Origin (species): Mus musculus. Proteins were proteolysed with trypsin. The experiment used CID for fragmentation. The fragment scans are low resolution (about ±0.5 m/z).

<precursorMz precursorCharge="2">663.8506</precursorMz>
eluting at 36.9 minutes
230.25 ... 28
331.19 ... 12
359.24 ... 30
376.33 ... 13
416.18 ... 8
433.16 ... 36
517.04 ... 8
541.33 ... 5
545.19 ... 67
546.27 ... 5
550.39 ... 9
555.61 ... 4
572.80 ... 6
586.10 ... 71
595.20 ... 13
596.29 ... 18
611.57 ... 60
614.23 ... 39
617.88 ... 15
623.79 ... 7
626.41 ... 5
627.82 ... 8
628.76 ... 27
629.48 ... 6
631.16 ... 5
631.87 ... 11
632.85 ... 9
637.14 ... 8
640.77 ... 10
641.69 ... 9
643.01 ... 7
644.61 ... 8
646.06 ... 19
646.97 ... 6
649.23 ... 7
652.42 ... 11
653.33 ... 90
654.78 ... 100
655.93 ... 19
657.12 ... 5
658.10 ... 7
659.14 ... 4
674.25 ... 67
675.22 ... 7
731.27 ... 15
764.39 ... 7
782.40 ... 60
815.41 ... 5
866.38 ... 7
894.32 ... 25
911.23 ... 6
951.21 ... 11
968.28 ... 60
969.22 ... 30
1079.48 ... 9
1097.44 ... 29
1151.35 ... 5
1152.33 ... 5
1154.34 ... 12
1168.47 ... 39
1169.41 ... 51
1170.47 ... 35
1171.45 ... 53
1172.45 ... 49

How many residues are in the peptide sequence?
The peptide is 8 residues long.

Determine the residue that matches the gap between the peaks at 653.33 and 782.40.
The spacing comes out at 129.07. That corresponds to glutamate (E), residue mass 129.04.

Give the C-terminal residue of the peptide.
K, lysine.

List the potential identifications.
(tmt)-EGEEGYGK(tmt)
Match confidence: secure

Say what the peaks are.
654.78 = p-H2O²⁺, 653.33 = y4, 545.19 = b3, 674.25 = b4, 968.28 = y7, 782.40 = y5, 433.16 = y2, 359.24 = b1, 969.22 = y7+i, 894.32 = b6, 596.29 = y3, 731.27 = b5, 376.33 = y1, 331.19 = a1, 951.21 = b7, 675.22 = b4+i, 866.38 = a6, 764.39 = y5-H2O, 546.27 = b3+i

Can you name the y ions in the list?
y1, y2, y3, y4, y5 and y7.

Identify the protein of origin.
Zinc finger E-box-binding homeobox 2 (Zeb2, Q9R0G7), residues 1143 to 1150.